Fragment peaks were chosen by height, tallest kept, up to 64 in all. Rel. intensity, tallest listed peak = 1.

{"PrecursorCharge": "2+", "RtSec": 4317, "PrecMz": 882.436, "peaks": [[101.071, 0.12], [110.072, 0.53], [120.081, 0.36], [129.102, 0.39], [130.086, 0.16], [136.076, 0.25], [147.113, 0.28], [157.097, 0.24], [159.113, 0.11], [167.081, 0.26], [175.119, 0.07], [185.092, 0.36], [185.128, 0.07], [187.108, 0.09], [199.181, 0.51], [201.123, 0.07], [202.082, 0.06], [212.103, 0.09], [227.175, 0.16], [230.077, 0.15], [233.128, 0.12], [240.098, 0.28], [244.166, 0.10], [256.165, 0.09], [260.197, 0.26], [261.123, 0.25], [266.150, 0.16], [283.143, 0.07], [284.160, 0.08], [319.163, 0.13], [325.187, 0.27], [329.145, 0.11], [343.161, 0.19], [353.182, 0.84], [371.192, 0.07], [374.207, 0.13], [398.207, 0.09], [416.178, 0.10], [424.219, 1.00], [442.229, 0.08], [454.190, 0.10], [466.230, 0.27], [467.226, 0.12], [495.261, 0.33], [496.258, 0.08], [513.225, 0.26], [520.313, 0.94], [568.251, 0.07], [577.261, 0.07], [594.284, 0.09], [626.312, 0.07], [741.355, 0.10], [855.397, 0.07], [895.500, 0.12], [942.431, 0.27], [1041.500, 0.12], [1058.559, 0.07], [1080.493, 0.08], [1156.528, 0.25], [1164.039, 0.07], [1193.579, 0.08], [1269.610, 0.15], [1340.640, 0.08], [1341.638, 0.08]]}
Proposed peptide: [-17.0265]-QQIAALDVSNFQFGDK
Estimated probability: 99%
Mods: cyclisation to pyroglutamate on the N-terminus
Chemical formula: C79H118N20O26
Monoisotopic mass: 1762.8526 Da
Matched intensity: 51%
Cleavages seen: 13 of 15
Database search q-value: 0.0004
Organism: Drosophila melanogaster
Order not shown by the fragments: Q1-Q2, G14-D15
What each peak is:
147.113  y1
319.163  y3
466.230  y4
594.284  y5
741.355  y6
855.397  y7
942.431  y8
1041.500  y9
1156.528  y10
1269.610  y11
1340.640  y12
240.098  b2
353.182  b3
424.219  b4
495.261  b5
129.102  y1-H2O
130.086  y1-NH3
577.261  y5-NH3
212.103  a2
325.187  a3
159.113  internal VS-CO
185.128  internal IA
187.108  internal VS
202.082  internal SN
256.165  internal IAA
371.192  internal AALD
416.178  internal DVSN
101.071  immonium Q
120.081  immonium F
1341.638  y12 isotope

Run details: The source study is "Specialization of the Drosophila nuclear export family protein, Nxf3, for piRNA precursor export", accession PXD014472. Biological source: Drosophila melanogaster. The study asks how piRNA precursors from dual-strand clusters in Drosophila ovaries are exported from the nucleus, and identifies Bootlegger and Nxf3 as required factors. Nxf3 was immunoprecipitated from wild-type ovaries and its co-purifying proteins were identified by mass spectrometry. Sample details: strain: w1118; material: ovary; genotype: wild type (control); time: 3-5 days old; treatment: Nxf3 immunoprecipitation; extract: anti-Nxf3 immunoprecipitate, on-bead trypsin digest. The sample was digested using trypsin. Precursors were fragmented using HCD; instrument: Q Exactive HF.